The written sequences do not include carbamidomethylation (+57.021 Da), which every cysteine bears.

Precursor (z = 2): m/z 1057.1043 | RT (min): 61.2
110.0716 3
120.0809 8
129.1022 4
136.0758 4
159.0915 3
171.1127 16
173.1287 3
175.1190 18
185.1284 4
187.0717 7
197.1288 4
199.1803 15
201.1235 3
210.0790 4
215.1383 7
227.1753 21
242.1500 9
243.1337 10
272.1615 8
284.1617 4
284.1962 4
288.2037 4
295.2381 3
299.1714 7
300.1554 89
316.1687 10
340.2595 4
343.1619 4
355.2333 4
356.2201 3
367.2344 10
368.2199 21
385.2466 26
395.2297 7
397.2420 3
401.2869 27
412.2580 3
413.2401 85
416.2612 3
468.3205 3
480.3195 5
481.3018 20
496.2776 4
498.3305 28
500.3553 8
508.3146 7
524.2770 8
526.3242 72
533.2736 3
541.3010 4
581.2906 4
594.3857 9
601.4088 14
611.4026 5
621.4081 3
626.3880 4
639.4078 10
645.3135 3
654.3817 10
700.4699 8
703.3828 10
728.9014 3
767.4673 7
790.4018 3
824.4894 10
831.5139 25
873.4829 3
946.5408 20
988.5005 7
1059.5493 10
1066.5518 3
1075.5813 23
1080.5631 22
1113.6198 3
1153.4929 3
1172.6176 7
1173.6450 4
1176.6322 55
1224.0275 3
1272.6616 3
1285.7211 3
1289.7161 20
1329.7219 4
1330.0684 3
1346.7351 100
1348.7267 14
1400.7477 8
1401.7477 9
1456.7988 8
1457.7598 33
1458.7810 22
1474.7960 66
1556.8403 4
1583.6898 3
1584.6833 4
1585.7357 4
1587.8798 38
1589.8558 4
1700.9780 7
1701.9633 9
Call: IGEILIQGLTEDMVTVLIR [99%]
Mods: none
Formula: C94H165N23O29S
Monoisotopic mass: 2112.1864 Da
Precursor error: +3.6 ppm
Share of listed intensity explained: 73%
Source protein: E3 ubiquitin-protein ligase HUWE1 (HUWE1, Q7Z6Z7)
Protein positions: 1742-1760
Organism: Homo sapiens
Order taken from the database: I1-G2
Peak labels: 171.11 [b_2]; 173.13 [internal VT-CO]; 175.12 [y_1]; 187.07 [internal GE]; 197.13 [internal LT-H2O]; 199.18 [internal IL-CO]; 201.12 [internal VT]; 215.14 [internal LT]; 227.18 [internal IL]; 242.15 [internal IQ]; 243.13 [internal EI]; 272.16 [a_3]; 288.20 [y_2]; 299.17 [internal IQG]; 300.16 [b_3]; 340.26 [internal ILI]; 355.23 [internal LIQ]; 356.22 [internal EIL]; 385.25 [a_4]; 395.23 [b_4-H2O]; 401.29 [y_3]; 412.26 [internal LIQG]; 413.24 [b_4]; 468.32 [internal ILIQ]; 498.33 [a_5]; 500.36 [y_4]; 508.31 [b_5-H2O]; 526.32 [b_5]; 601.41 [y_5]; 639.41 [b_6]; 700.47 [y_6]; 728.90 [y_13-H2O²⁺]; 767.47 [b_7]; 824.49 [b_8]; 831.51 [y_7]; 946.54 [y_8]; 1075.58 [y_9]; 1176.63 [y_10]; 1289.72 [y_11]; 1329.72 [y_12-NH3]; 1346.74 [y_12]; 1457.76 [y_13-NH3]; 1474.80 [y_13]; 1587.88 [y_14]; 1700.98 [y_15]

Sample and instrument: Species of origin: Homo sapiens. Protease used: trypsin. Ion dissociation was performed by HCD.